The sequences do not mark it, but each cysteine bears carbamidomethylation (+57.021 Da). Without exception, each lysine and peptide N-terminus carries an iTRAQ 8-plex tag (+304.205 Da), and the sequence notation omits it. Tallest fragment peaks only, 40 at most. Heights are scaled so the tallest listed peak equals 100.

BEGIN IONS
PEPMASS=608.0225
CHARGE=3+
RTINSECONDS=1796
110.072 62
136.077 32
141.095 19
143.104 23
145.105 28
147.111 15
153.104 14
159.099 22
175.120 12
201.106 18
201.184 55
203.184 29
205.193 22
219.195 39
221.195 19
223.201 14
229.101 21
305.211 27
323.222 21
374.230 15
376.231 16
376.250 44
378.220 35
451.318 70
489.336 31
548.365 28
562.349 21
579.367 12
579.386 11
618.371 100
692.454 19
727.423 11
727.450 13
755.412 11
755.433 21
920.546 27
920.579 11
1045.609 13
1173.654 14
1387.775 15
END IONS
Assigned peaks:
- immonium H, 110.072
- int(PM-CO), 201.106
- int(PM), 229.101
- cleaved tag, 305.211
- b1, 376.250
- b4++, 378.220
- y1, 451.318
- b2, 489.336
- y2-NH3, 562.349
- y2, 579.386
- b3, 618.371
- y3, 692.454
- b4, 755.433
- y5, 920.546
Putative peptide: ALEHFPMLQK
Reliability: confident, 99%
Competing matches: none in contention
PTMs: only the fixed ones
Formula: C70[13C]14H136N20[15N]2O20S
Source protein: Glycerol-3-phosphate dehydrogenase, mitochondrial (GPD2, A0ABI7ZWU8)
Taxon: Felis catus
Measured neutral mass: 1821.046 Da
Order not shown by the fragments: P6-M7

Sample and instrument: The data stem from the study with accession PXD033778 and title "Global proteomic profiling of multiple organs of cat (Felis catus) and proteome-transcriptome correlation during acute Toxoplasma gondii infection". Sample source (organism): Felis catus. Sample conditions: time: 7 days post-infection. Digestion was done with trypsin. Acquisition instrument: TripleTOF 5600.